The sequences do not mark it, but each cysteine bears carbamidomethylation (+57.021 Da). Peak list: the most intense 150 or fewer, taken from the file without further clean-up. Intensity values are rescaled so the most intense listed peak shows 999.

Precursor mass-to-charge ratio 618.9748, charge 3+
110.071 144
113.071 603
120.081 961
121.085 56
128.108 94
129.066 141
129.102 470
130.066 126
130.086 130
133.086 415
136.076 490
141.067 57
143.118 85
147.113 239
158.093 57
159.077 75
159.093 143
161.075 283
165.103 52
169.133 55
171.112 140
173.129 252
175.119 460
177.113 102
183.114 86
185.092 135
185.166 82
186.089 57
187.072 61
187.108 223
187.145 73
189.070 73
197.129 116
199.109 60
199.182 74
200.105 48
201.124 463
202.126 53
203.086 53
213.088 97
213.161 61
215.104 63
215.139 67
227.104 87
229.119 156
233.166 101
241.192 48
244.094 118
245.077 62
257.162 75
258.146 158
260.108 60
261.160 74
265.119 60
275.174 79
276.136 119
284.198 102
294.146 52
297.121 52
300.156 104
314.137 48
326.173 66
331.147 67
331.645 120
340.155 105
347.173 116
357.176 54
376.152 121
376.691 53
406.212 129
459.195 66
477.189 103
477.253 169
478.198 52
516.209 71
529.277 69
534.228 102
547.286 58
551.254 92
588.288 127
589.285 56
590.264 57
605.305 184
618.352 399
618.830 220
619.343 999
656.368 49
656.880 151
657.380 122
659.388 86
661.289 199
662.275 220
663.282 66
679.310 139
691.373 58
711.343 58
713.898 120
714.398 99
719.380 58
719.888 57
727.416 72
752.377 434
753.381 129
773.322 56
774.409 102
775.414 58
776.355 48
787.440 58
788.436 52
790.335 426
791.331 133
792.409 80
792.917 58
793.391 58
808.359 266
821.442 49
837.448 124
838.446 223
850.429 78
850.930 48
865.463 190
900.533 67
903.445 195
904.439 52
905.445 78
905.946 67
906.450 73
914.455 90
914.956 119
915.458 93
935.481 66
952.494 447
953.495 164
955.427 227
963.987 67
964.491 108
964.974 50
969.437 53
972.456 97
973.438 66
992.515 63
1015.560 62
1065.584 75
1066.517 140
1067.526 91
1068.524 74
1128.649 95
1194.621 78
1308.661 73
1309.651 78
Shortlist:
  DPYTGQQISLFQAMQK	near certain, 99%
Modified residues: none
Chemical formula: C82H127N21O26S
Theoretical neutral mass: 1853.8982 Da
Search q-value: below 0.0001
Fragment matches: 147.113 y1, 275.174 y2, 406.212 y3, 477.253 y4, 605.305 y5, 752.377 y6, 376.691 y6++, 865.463 y7, 952.494 y8, 1065.584 y9, 213.088 b2, 376.152 b3, 477.189 b4, 534.228 b5, 662.275 b6, 790.335 b7, 129.102 y1-H2O, 130.086 y1-NH3, 257.162 y2-H2O, 258.146 y2-NH3, 588.288 y5-NH3, 935.481 y8-NH3, 459.195 b4-H2O, 516.209 b5-H2O, 773.322 b7-NH3, 972.456 b9-H2O, 973.438 b9-NH3, 185.092 a2, 331.147 int. QAM, 347.173 int. FQA, 120.081 F immonium, 136.076 Y immonium, 121.085 F immonium isotope, 663.282 b6 isotope, 753.381 y6 isotope, 791.331 b7 isotope, 953.495 y8 isotope

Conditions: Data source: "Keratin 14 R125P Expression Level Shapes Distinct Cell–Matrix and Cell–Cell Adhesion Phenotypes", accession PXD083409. The sample was obtained from Homo sapiens. Experimental condition: material: integrin adhesion complexes from keratinocytes; time: 72 h culture; extract: DTBP-crosslinked integrin adhesion complex isolation, in-gel trypsin digestion. The protease here was trypsin. MS/MS acquired on Q Exactive HF.